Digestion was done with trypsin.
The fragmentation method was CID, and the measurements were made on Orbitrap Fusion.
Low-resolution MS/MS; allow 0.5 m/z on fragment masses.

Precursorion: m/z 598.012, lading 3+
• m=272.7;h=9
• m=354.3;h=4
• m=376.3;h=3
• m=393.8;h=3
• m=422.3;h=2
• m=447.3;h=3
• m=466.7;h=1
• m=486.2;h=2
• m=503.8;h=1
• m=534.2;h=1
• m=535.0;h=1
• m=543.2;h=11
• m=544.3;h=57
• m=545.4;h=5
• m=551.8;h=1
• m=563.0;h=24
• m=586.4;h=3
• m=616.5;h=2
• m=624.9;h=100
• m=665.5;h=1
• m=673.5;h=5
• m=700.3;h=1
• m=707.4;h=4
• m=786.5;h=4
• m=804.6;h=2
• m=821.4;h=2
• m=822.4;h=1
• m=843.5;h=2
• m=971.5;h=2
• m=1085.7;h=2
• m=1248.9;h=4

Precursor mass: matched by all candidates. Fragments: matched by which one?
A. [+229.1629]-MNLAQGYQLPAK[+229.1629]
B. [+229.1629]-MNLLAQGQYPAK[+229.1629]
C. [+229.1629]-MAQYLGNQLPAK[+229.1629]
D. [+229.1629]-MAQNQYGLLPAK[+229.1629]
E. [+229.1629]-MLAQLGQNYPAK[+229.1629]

Option E.

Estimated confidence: 0.99
Assignments: y3 = 544.3, b8(2+) = 543.2, y3(2+) = 272.7, b4 = 673.5, b3 = 545.4, y4(2+) = 354.3, y4 = 707.4, b5 = 786.5, y2 = 447.3, y1 = 376.3, b5(2+) = 393.8, b7(2+) = 486.2, b8 = 1085.7, b7 = 971.5, b6 = 843.5